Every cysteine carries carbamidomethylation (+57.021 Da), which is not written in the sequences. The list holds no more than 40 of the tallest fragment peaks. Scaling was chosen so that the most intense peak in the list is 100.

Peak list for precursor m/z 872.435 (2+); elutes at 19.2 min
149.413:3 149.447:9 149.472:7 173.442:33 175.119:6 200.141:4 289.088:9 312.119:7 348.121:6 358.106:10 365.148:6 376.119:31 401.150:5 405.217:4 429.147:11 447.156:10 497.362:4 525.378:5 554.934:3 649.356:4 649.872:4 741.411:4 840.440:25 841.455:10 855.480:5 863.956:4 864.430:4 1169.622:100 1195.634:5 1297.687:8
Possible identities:
- (+42.01)-MDSAKPAEPLKETER, probability 0.40
Observed mass: 1742.855 Da
Peak annotations: {"y1": 175.12, "internal AK": 200.14, "b2": 289.09, "a3": 348.12, "b3-H2O": 358.11, "b3": 376.12, "y3": 405.22, "b4-H2O": 429.15, "b4": 447.16, "y11++": 649.36, "y10": 1169.62, "y11": 1297.69}

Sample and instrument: Sample source (organism): Fusobacterium nucleatum subsp. nucleatum ATCC 23726. Sample conditions: strain: ATCC 23726. The sample was digested using trypsin. Instrument = Orbitrap Fusion; fragmentation = HCD.